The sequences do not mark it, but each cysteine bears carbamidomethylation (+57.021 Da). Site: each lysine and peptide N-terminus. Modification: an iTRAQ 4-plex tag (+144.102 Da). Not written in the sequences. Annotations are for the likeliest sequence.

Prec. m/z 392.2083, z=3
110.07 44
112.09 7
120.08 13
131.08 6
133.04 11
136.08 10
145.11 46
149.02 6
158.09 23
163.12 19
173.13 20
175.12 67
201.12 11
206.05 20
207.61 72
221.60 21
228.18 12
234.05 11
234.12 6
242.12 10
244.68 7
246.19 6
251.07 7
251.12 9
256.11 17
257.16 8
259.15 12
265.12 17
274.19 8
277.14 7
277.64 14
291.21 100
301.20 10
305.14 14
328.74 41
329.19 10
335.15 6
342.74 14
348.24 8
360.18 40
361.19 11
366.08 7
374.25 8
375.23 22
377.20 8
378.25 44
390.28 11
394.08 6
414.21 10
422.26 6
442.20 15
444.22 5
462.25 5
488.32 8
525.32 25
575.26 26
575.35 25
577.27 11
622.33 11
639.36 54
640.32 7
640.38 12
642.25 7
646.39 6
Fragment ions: [(175.12, "y1"), (145.11, "cleaved tag"), (110.07, "immonium H"), (575.35, "y5"), (158.09, "y1-17"), (375.23, "y3"), (221.60, "b2^2"), (265.12, "b3^2"), (256.11, "b3-18^2"), (442.20, "b2"), (305.14, "b1"), (133.04, "immonium C(cam)"), (414.21, "a2"), (274.19, "y2"), (257.16, "y2-17"), (488.32, "y4"), (277.14, "a1"), (112.09, "immonium R-17"), (646.39, "y6"), (335.15, "b5-18^2")]
Matches:
1. CHSASLTVR	confident, 99%
Error: -1.3 ppm; Explained intensity: 33%; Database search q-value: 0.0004; Source protein: Non-POU domain-containing octamer-binding protein (Nono, Q99K48); Residues: 147-155; Organism: Mus musculus; Measured neutral mass: 1173.603 Da; Residues the ladder does not order: none

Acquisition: The sample was prepared from Mus musculus. Sample conditions: material: sperm; itraq mix: Cmtm4 knockout and wild type. Enzyme: trypsin. MS/MS acquired on Q Exactive.